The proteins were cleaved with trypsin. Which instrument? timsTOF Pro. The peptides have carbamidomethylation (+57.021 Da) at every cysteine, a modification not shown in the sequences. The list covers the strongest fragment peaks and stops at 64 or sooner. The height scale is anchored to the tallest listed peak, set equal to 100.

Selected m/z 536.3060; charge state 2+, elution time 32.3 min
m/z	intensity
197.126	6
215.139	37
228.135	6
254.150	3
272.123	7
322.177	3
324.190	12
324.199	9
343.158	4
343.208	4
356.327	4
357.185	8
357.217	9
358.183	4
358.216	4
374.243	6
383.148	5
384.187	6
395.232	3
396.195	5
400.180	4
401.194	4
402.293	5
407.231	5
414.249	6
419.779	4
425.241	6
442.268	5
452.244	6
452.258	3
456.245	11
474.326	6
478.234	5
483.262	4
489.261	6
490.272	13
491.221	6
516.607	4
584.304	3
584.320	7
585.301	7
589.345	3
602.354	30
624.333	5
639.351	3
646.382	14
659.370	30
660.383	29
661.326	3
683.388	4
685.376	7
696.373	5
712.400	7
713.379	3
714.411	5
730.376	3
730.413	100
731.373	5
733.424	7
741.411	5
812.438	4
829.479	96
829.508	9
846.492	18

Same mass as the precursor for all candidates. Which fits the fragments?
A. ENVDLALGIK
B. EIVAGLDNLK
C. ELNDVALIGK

Which one? B, EIVAGLDNLK.

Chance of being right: 0.99
Peak identities: 374.243: y3 | 489.261: y4 | 602.354: y5 | 659.370: y6 | 730.413: y7 | 829.479: y8 | 357.217: y3-NH3 | 712.400: y7-H2O | 713.379: y7-NH3 | 812.438: y8-NH3 | 324.190: b3-H2O | 395.232: b4-H2O | 452.244: b5-H2O | 215.139: a2 | 228.135: int. NL | 456.245: int. LDNL